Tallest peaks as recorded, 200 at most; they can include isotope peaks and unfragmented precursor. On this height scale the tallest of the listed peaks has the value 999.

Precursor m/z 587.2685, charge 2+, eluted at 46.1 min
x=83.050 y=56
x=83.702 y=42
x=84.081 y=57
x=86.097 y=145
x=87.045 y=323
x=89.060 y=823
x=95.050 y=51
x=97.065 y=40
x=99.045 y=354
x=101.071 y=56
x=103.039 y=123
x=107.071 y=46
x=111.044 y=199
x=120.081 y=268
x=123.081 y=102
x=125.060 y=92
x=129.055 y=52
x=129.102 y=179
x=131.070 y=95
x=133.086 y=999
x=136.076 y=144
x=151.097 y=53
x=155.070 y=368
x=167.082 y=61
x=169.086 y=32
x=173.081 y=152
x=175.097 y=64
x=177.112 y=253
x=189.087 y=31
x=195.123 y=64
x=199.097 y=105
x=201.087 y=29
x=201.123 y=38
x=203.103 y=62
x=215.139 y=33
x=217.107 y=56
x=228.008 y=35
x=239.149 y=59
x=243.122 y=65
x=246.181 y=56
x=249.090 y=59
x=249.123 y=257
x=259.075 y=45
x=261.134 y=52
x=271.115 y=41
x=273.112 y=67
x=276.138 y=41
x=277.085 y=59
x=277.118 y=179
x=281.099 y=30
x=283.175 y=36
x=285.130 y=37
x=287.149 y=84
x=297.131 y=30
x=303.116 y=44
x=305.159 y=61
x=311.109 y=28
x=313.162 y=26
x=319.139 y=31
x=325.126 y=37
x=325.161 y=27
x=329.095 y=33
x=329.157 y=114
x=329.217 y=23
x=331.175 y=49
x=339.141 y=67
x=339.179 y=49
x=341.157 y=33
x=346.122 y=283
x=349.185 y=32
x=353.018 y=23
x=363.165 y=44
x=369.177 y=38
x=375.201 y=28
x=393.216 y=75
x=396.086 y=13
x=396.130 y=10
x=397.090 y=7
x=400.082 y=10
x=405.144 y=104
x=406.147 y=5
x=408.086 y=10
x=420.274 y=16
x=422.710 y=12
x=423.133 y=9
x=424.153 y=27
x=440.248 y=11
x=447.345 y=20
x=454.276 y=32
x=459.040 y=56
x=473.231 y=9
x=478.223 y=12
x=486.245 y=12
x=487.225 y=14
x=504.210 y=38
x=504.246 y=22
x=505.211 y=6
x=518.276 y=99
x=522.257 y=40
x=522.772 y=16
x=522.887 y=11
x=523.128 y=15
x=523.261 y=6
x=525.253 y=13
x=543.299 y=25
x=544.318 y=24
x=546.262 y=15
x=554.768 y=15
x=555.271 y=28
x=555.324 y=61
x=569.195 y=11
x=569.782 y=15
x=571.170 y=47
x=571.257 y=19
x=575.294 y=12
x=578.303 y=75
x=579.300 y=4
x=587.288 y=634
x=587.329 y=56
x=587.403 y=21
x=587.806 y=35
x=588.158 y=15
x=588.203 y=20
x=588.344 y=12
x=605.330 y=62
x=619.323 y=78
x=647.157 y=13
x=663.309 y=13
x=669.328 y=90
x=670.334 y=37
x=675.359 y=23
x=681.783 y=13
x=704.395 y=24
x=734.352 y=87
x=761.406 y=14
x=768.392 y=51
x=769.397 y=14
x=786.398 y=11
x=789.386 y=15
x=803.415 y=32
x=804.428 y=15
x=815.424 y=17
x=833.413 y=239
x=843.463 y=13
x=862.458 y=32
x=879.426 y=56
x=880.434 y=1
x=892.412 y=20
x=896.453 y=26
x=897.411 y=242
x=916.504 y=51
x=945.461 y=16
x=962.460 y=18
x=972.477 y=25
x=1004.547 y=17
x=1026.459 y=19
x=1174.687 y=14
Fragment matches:
518.276,y4
619.323,y5
734.352,y6
897.411,y7
1026.459,y8
277.118,b2
201.123,y2-CH4SO
454.276,y4-CH4SO
555.324,y5-CH4SO
833.413,y7-CH4SO
962.460,y8-CH4SO
249.123,a2
120.081,imm. F
136.076,imm. Y
First choice: FEYDTPRM(+15.99)V
Reliability: 90%
Mods: oxidation on M8
Molecular formula: C52H76N12O17S
Theoretical neutral mass: 1172.5172 Da
Mass error: +4.5 ppm
Bond coverage: 5 of 8
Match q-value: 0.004
From protein: P2X purinoceptor 1 (P2RX1, P51575)
Protein positions: 14-22
Precursor neutral mass: 1172.522 Da
Order not shown by the fragments: P6-V9

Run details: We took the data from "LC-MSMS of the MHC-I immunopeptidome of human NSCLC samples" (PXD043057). Organism of origin: Homo sapiens. Conditions of this sample: material: lung tumor tissue; clinical group: non-small cell lung carcinoma; extract: MHC class I immunoprecipitation (W6/32), eluted peptides. A protease was not used on the sample before the peptides were measured. Spectra were acquired on orbitrap.